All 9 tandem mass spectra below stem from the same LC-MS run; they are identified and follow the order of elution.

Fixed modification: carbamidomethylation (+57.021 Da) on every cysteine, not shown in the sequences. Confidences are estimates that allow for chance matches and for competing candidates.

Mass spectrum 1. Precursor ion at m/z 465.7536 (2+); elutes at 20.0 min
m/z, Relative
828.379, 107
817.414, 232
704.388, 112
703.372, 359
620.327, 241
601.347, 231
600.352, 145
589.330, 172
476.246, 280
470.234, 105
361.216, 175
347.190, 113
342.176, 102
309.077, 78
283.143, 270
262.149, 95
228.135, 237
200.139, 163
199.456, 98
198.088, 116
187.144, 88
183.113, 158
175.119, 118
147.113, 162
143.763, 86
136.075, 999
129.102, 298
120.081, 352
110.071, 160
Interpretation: LNNLDVSR - 99%
Theoretical neutral mass: 929.4930 Da
Intensity explained: 33%
Bonds covered: 7 of 7
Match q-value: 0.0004
Order not shown by the fragments: none
Annotation: y6 = 703.372; y4 = 476.246; b2 = 228.135; y7 = 817.414; y3 = 361.216; y5 = 589.330; a2 = 200.139; y1 = 175.119; b3 = 342.176; y2 = 262.149

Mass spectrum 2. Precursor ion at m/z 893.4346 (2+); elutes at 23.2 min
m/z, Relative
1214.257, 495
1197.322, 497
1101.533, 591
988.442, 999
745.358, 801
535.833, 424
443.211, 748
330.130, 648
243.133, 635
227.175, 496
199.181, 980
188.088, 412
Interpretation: ILEEAEINENANNANK - 90%
Theoretical neutral mass: 1784.8541 Da
Intensity explained: 76%
Bonds covered: 4 of 15
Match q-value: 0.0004
Order not shown by the fragments: E3-E6, N8-E9, N10-K16
Annotation: y9 = 988.442; a2 = 199.181; y7 = 745.358; int LEEA = 443.211; int EEA = 330.130; int LE = 243.133; y10 = 1101.533; b2 = 227.175

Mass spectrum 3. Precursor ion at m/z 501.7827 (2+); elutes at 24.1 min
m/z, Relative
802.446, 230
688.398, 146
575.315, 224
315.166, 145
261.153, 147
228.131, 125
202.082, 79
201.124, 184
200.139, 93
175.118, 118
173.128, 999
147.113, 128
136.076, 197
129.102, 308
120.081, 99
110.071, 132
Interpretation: SINISNINK - 99%
Theoretical neutral mass: 1001.5506 Da
Intensity explained: 77%
Bonds covered: 5 of 8
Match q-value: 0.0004
Order not shown by the fragments: S1-I2, S5-I7
Annotation: a2 = 173.128; y1-H2O = 129.102; y7 = 802.446; y5 = 575.315; b2 = 201.124; y2 = 261.153; y6 = 688.398; b3 = 315.166; y1 = 147.113; int SN = 202.082

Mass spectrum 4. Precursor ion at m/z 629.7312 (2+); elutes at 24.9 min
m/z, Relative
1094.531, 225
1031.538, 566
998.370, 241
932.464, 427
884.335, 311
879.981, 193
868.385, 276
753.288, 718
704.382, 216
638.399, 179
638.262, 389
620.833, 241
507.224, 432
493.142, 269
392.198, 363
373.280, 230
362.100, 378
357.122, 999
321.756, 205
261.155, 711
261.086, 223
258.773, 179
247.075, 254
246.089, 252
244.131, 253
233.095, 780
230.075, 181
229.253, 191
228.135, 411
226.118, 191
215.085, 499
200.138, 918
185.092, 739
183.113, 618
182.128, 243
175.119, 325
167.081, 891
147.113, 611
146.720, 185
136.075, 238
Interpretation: EMNMDMDMNK - 99%
Theoretical neutral mass: 1257.4498 Da
Intensity explained: 42%
Bonds covered: 8 of 9
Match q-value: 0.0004
Order not shown by the fragments: E1-M2
Annotation: b3-H2O = 357.122; a2 = 233.095; y6 = 753.288; y2 = 261.155; y1 = 147.113; y4 = 507.224; y5 = 638.262; int DMD = 362.100; y3 = 392.198; y7 = 884.335; int MDMD = 493.142; y2-NH3 = 244.131; y8 = 998.370; b2 = 261.086

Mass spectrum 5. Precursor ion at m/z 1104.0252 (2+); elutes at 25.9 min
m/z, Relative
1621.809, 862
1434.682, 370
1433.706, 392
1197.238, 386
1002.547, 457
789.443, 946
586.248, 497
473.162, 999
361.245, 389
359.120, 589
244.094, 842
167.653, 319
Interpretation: NEDNISTSDTQNVSNNIITK - 90%
Theoretical neutral mass: 2206.0349 Da
Intensity explained: 85%
Bonds covered: 8 of 19
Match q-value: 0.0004
Order not shown by the fragments: N1-E2, S6-T7, S8-Q11, N12-V13, S14-I17, I18-K20
Annotation: b4 = 473.162; y7 = 789.443; y15 = 1621.809; b2 = 244.094; b3 = 359.120; b5 = 586.248; y9 = 1002.547; y13 = 1433.706; y3 = 361.245

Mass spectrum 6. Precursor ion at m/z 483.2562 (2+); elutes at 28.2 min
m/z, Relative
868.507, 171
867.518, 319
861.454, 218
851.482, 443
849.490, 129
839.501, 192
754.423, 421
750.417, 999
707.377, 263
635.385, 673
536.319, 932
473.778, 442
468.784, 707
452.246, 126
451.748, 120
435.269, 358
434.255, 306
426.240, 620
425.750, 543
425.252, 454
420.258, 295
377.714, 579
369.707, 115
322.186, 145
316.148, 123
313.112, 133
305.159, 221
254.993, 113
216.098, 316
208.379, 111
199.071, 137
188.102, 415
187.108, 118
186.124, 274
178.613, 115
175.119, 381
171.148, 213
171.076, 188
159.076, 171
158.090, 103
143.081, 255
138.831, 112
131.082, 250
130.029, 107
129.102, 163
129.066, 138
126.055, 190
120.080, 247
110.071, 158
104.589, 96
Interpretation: NTDVTIFR - 99%
Theoretical neutral mass: 964.4978 Da
Intensity explained: 40%
Bonds covered: 7 of 7
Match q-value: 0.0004
Order not shown by the fragments: none
Annotation: y6 = 750.417; y4 = 536.319; y5 = 635.385; y7²⁺ = 426.240; a2 = 188.102; y1 = 175.119; y3 = 435.269; b2 = 216.098; Imm-F = 120.080; y2-NH3 = 305.159; y2 = 322.186; b2-NH3 = 199.071; b3-H2O = 313.112; int TDV = 316.148; y1-NH3 = 158.090

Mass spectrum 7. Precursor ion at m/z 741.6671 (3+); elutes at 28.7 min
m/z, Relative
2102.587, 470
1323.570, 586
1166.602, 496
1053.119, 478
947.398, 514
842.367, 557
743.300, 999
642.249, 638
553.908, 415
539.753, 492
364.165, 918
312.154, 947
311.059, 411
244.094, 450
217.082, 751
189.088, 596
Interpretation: DTLENSLQDEHVVTYDGCK - 90%
Theoretical neutral mass: 2221.9797 Da
Intensity explained: 65%
Bonds covered: 6 of 18
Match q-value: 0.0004
Order not shown by the fragments: D1-T2, L3-E10, H11-V12, Y15-D16, G17-K19
Annotation: y6 = 743.300; b3-H2O = 312.154; y3 = 364.165; b2 = 217.082; y5 = 642.249; a2 = 189.088; y7 = 842.367; y9²⁺ = 539.753; int EN = 244.094

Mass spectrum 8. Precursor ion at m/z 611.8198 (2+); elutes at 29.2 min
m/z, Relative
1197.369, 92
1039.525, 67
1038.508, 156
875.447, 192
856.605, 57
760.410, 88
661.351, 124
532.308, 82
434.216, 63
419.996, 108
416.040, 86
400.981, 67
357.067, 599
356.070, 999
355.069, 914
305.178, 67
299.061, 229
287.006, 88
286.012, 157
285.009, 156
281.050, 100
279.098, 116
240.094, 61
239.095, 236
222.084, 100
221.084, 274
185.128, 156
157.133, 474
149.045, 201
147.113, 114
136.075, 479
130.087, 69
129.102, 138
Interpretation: ALYDVENLSAK - 99%
Theoretical neutral mass: 1221.6241 Da
Intensity explained: 30%
Bonds covered: 6 of 10
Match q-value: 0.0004
Order not shown by the fragments: A1-L2, D4-V5, N7-L8, S9-A10
Annotation: Imm-Y = 136.075; a2 = 157.133; y8 = 875.447; b2 = 185.128; y9 = 1038.508; y1-H2O = 129.102; y6 = 661.351; y1 = 147.113; y5 = 532.308; y1-NH3 = 130.087; y3 = 305.178

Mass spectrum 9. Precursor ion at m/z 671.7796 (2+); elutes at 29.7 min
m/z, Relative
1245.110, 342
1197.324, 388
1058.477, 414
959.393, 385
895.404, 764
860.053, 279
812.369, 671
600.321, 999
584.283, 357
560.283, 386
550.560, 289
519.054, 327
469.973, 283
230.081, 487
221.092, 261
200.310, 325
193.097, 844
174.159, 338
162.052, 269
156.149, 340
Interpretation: GYYM[Oxidation]NNDFFR - 90%
Theoretical neutral mass: 1341.5448 Da
Intensity explained: 38%
Bonds covered: 4 of 9
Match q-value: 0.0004
Order not shown by the fragments: G1-Y2, D7-R10
Annotation: a2 = 193.097; y7-CH4SO = 895.404; y6 = 812.369; y7 = 959.393; y4 = 584.283; b2 = 221.092

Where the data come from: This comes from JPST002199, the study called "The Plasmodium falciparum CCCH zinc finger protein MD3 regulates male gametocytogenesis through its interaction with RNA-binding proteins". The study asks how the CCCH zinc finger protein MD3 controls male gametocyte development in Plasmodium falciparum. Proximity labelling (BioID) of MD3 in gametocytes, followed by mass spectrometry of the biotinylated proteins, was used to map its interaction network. BioID proximity labelling in gametocytes, streptavidin enrichment of biotinylated proteins, then LC-MS/MS proteomics. Recorded for this sample: organism: Plasmodium falciparum. Digested with trypsin. Fragmentation method: HCD.